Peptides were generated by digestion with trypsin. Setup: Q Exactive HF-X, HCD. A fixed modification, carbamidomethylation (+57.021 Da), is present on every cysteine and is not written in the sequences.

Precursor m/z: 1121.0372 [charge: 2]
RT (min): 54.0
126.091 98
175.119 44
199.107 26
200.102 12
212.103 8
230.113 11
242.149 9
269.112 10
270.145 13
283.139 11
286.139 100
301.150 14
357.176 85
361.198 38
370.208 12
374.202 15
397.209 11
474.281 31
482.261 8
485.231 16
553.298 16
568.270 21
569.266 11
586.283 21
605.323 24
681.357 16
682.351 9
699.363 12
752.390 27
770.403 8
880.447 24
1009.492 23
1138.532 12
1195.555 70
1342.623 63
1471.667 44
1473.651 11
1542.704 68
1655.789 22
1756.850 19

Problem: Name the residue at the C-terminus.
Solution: Arginine, written R.

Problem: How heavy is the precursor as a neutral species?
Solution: That works out to 2240.060 Da: (m/z − 1.00728) × 2.

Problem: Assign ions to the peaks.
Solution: y1 +R (175.119), y2 +W (361.198), y3 +L (474.281), y4 +M (605.323), y5 +F (752.390), y6 +Q (880.447), y7 +E (1009.492), y8 +E (1138.532), y9 +G (1195.555), y10 +F (1342.623), y11 +E (1471.667), y12 +A (1542.704), y13 +L (1655.789), b2 +DK(ac) (286.139), b3 +A (357.176), b4 +Q (485.231), b5 +T (586.283), b6 +L (699.363), b7 +A (770.403), b2-NH3 (269.112), b5-H2O (568.270), b6-H2O (681.357), int(AQ) (200.102), int(QT-H2O) (212.103), int(QT) (230.113), int(K(ac)A) (242.149), int(AQT-H2O) (283.139), int(AQT) (301.150), int(K(ac)AQ) (370.208), immonium K(ac)-NH3 (126.091)

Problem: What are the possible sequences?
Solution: DK(ac)AQTLAEFGEEQFMLWR
ID confidence: firm, 99%

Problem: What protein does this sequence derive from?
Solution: 2,3-bisphosphoglycerate-dependent phosphoglycerate mutase (gpmA, P33158), residues 101 to 118.